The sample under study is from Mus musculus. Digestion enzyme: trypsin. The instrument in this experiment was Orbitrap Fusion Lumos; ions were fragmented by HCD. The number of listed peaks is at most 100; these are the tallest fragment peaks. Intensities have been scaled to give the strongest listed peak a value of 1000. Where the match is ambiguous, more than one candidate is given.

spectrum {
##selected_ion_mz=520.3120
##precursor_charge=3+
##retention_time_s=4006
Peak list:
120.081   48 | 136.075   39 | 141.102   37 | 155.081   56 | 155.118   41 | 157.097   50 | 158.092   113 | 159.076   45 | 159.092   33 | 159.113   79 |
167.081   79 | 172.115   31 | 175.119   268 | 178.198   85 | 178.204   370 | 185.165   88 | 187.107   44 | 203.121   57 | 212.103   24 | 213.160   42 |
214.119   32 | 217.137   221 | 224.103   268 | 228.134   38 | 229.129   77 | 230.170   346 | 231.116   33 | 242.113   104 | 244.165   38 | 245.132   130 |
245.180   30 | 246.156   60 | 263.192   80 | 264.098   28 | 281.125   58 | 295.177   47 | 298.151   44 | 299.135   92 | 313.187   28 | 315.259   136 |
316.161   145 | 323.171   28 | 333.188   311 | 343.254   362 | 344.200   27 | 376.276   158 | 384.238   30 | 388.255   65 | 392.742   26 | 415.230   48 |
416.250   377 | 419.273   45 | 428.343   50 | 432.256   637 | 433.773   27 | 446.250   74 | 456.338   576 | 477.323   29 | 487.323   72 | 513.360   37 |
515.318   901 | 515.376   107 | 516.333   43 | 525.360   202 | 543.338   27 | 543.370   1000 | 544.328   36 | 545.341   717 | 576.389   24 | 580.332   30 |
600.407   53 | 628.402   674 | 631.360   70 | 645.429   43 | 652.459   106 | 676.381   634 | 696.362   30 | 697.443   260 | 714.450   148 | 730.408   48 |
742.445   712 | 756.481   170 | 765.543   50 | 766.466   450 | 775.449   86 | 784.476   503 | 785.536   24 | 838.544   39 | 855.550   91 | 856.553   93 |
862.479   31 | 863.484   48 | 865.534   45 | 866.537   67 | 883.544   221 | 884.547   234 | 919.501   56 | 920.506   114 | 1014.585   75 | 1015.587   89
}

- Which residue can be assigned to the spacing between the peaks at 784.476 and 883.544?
  The residue mass of valine (V) is 99.068, which matches the gap of 99.068.

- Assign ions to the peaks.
  155.081 [internal-PG] | 158.092 [y1-NH3] | 159.076 [internal-SA] | 159.113 [internal-SV-CO] | 175.119 [y1] | 185.165 [internal-LV-CO] | 187.107 [internal-SV] | 203.121 [internal-VM-CO] | 213.160 [internal-LV] | 217.137 [internal-ML-CO] | 224.103 [internal-SPG-H2O] | 229.129 [y2-NH3] | 230.170 [whole tag] | 231.116 [internal-VM] | 242.113 [internal-SPG] | 245.132 [internal-ML] | 246.156 [y2] | 315.259 [a1] | 316.161 [y3-NH3] | 333.188 [y3] | 343.254 [b1] | 344.200 [internal-VML] | 415.230 [y4-NH3] | 428.343 [a2] | 432.256 [y4] | 456.338 [b2] | 515.376 [a3] | 525.360 [b3-H2O] | 543.370 [b3] | 545.341 [y5] | 676.381 [y6] | 697.443 [b5] | 756.481 [a6] | 766.466 [b6-H2O] | 775.449 [y7] | 784.476 [b6] | 855.550 [a7] | 856.553 [a7 13C] | 862.479 [y8] | 865.534 [b7-H2O] | 883.544 [b7] | 884.547 [b7 13C] | 919.501 [y9] | 1014.585 [b8] | 1015.587 [b8 13C]

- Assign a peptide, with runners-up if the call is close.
  (tmt)-LLSPGSVMLVSAR
Certainty: 0.99

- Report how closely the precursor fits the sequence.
  The calculated m/z equals 520.3111; accordingly, the error equals +1.7 ppm.

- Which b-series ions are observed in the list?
  b1, b2, b3, b5, b6, b7 and b8.